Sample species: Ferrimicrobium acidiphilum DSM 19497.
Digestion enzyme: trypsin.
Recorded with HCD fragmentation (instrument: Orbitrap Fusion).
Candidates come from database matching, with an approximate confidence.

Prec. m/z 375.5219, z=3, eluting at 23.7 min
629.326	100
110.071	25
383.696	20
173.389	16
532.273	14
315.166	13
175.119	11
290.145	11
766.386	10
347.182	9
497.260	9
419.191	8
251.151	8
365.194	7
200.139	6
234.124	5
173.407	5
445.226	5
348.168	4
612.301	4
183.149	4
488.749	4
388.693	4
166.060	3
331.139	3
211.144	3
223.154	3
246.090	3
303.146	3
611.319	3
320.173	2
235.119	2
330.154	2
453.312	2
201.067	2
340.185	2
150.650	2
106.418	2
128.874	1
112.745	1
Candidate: MNLHPLEDR - firm
Elemental formula: C47H77N15O15S
Calculated monoisotopic mass: 1123.5444 Da
Intensity explained: 77%
Protein: Co-chaperonin GroES (groS1, A0A0D8FX15)
Residues the ladder does not order: none
Peak annotations:
  110.071 immonium H
  175.119 y1
  183.149 int(PL-CO)
  211.144 int(PL)
  223.154 int(LH-CO)
  235.119 int(HP)
  246.090 b2
  251.151 int(LH)
  290.145 y2
  315.166 y5^2
  340.185 int(PLE)
  365.194 int(NLH)
  383.696 y6^2
  419.191 y3
  488.749 y8-NH3^2
  497.260 y8^2
  532.273 y4
  611.319 y5-H2O
  612.301 y5-NH3
  629.326 y5
  766.386 y6